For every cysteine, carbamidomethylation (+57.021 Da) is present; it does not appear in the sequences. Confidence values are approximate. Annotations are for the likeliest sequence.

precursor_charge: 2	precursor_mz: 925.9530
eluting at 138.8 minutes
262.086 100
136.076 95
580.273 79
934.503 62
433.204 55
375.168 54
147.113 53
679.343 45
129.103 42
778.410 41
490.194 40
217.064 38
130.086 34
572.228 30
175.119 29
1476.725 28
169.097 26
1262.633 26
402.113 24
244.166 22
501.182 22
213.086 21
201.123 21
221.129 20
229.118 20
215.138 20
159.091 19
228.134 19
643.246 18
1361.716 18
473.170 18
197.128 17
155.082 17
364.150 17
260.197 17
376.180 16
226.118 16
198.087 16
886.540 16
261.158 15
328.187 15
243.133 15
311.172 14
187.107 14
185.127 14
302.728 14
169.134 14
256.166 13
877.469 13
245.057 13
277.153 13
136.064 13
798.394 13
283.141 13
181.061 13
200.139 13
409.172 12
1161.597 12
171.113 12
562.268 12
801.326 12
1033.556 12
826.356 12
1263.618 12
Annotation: 147.11 = y1, 376.18 = y3, 433.20 = y4, 580.27 = y5, 679.34 = y6, 778.41 = y7, 877.47 = y8, 934.50 = y9, 1033.56 = y10, 1262.63 = y12, 1361.72 = y13, 1476.73 = y14, 262.09 = b2, 375.17 = b3, 490.19 = b4, 129.10 = y1-H2O, 130.09 = y1-NH3, 562.27 = y5-H2O, 198.09 = b2-CH4SO, 245.06 = b2-NH3, 311.17 = b3-CH4SO, 473.17 = b4-NH3, 572.23 = b5-NH3, 200.14 = NL-CO internal, 201.12 = LD-CO internal, 228.13 = NL internal, 229.12 = LD internal, 256.17 = VGV internal, 328.19 = LDV internal
Match: M[Oxidation]NLDVDNVGVVVFGNDK
Reliability: 0.99
Modified residues: oxidation on M1 | Theoretical neutral mass: 1849.8880 Da | Protein's organism: Caenorhabditis elegans | Precursor neutral mass: 1849.891 Da | Order taken from the database: M1-N2, D6-N7, N15-D16

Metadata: The study's record names Caenorhabditis elegans and Homo sapiens. Proteins were digested with trypsin. MS/MS on Q Exactive HF, fragmentation by HCD.